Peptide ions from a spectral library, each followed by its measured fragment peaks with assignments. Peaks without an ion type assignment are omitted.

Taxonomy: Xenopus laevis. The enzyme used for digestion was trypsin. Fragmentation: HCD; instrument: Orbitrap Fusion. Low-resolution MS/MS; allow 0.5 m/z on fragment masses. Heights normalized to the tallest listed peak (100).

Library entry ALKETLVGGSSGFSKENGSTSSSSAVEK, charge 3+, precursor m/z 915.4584
129.03 55 y1-H2O
147.19 10 y1
375.15 14 y3
424.18 10 b4-H2O
442.29 20 b4
525.23 9 b5-H2O
656.32 31 b6
668.32 10 b14++
737.46 8 b7-H2O
755.41 10 b7
894.73 17 y18++
966.83 25 y20++
995.54 100 y21++
1036.04 9 y22-H2O++
1039.44 11 y11
1045.03 51 y22++
1101.29 23 y23++
1152.25 40 y24++
1216.67 43 y25++
1280.64 13 y26++
1282.48 27 y13
1283.55 9 y13 isotope
Reliability: very high, 99%

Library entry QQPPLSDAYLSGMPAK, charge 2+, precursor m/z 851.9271
129.12 20 y1-H2O
136.03 6 imm Y
147.17 9 y1
239.16 22 b2-H2O
257.15 11 b2
315.15 22 y3
675.26 6 y13++
703.31 5 y7
723.96 100 y14++
842.86 7 precursor-H2O++
937.53 4 y9
1052.61 4 y10
1139.51 9 y11
1140.42 4 y11 isotope
1252.51 5 y12
1349.64 11 y13
1350.64 8 y13 isotope
1446.68 27 y14
1447.68 19 y14 isotope
Reliability: very high, 99%